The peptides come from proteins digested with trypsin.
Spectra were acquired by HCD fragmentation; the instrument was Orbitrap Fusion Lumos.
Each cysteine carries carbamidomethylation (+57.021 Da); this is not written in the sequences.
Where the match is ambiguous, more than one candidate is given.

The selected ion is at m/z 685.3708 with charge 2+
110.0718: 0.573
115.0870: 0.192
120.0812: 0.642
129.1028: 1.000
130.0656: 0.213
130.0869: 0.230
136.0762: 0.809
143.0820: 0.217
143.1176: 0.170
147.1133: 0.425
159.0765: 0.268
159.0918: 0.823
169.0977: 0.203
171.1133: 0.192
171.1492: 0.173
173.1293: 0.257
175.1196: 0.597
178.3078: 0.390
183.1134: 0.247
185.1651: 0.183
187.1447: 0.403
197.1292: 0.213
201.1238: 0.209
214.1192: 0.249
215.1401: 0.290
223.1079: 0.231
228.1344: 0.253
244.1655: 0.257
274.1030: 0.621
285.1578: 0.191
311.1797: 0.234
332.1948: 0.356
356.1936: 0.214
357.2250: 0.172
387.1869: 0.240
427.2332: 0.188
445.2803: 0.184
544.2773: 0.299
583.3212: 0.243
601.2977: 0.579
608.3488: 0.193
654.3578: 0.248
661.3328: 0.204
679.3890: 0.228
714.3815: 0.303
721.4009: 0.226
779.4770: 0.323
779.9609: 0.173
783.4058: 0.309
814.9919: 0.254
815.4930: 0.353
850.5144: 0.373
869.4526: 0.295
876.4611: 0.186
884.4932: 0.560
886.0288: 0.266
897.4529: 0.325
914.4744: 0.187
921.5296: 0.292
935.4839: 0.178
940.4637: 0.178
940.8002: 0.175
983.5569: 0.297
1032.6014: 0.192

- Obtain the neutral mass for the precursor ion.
  Using (m/z − 1.00728) × 2, the mass is 1368.727 Da.

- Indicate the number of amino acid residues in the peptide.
  15 residues long.

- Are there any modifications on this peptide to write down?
  Yes, the peptide carries deamidation on N11.

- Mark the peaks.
  y1 (147.1133), y4 (332.1948), y6 (544.2773), y7 (601.2977), y8 (714.3815), y10 (884.4932), y11 (983.5569), b3 (274.1030), b4 (387.1869), y1-H2O (129.1028), y1-NH3 (130.0869)

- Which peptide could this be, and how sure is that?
  SGEIVGLLGPN[+0.9840]GAGK, 0.98

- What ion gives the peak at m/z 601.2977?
  m/z: 601.2977 | Ion: y7 | Description: the last 7 residues (GPNGAGK), charge 1+

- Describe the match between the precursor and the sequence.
  Error +1.6 ppm vs. calculated m/z 685.3697.

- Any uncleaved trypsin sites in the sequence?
  No, none.